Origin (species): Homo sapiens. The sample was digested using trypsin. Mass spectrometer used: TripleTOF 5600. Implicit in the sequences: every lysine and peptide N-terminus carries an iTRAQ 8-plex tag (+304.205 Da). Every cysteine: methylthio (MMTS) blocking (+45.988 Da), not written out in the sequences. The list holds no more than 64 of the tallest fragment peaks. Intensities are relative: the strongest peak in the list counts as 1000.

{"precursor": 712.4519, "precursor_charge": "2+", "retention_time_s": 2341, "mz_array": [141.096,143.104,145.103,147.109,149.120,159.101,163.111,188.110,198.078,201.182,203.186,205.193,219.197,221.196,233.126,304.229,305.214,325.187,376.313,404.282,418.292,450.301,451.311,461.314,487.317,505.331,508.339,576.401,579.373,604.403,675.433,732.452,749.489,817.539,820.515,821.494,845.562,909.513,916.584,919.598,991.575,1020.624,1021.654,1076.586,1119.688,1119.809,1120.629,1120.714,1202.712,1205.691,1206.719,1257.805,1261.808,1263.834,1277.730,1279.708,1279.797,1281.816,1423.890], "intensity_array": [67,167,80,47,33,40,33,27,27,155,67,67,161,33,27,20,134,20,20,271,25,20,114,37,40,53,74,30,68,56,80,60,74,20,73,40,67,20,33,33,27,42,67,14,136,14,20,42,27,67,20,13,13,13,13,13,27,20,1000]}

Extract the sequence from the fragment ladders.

The precursor sits at m/z 712.4519 with charge 2+, so the neutral mass is 1422.889 Da.

Series: y; read from: C-terminus; start: water plus a proton (19.018):
y1 451.311: +432.293 = K(+304.21)
y2 508.339: +57.028 = G
y3 579.373: +71.034 = A
y5 749.489: +170.116 = perhaps A + V, or G + L/I (order unknown)
y6 820.515: +71.026 = A
y7 919.598: +99.083 = V
End of the y ladder to MH+: 504.30 = perhaps A + E, after taking off the terminal +304.21 (order unknown)

The b ions, taken from the N-terminus, build up from a proton (1.007):
b1 404.282: +403.275 = V with the terminal +304.21
b2 505.331: +101.049 = T
b3 604.403: +99.072 = V
b4 675.433: +71.030 = A
b5 732.452: +57.019 = G
b7 916.584: +184.132 = perhaps A + L/I (order unknown)
From the last b ion to the whole peptide (MH+ - H2O): 489.30 = perhaps G + K(+304.21) (order unknown)

Joining the ladders at b 732.452 and y 579.373: 113.08 = L/I

The peptide comes out as VTVAGLAGK, calculated mass 1422.902 Da. The masses do not tell L from I, so that choice is not read from the ladders.

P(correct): 90%
Marked peaks:
451.311: y1
508.339: y2
579.373: y3
749.489: y5
820.515: y6
919.598: y7
1020.624: y8
404.282: b1
505.331: b2
604.403: b3
675.433: b4
732.452: b5
916.584: b7
487.317: b2-H2O
576.401: a3
305.214: whole tag